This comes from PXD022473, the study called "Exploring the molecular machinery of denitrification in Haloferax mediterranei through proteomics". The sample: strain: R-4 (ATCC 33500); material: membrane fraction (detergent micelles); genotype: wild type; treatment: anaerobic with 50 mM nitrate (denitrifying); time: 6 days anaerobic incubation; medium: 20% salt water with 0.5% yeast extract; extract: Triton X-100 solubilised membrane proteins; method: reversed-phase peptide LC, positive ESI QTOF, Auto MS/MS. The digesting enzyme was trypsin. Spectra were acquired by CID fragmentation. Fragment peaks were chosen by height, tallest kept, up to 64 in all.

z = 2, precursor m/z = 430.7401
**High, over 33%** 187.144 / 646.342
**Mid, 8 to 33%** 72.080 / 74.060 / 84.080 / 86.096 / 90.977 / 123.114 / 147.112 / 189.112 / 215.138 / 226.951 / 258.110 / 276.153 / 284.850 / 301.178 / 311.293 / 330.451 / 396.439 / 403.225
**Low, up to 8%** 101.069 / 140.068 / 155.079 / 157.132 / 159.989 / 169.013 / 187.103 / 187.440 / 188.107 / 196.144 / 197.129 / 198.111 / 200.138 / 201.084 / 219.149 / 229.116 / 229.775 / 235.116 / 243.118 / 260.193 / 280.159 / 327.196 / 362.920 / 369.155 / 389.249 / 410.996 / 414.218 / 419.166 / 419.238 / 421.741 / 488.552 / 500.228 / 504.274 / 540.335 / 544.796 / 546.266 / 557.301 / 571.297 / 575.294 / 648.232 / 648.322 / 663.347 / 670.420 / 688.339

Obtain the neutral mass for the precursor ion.
859.466 Da, where the mass equals 2 times (m/z − 1.00728).

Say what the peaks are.
y1 +K	147.112
y2 +E	276.153
y4 +DL	504.274
y5 +A	575.294
y6 +A	646.342
b2 +TL	215.138
y5-H2O	557.301
b2-H2O	197.129
a1	74.060
a2	187.144
precursor-H2O++	421.741
internal-DL	229.116
immonium K-NH3	84.080
immonium L/I	86.096

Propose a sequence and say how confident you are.
TLAADLEK (confidence 0.95)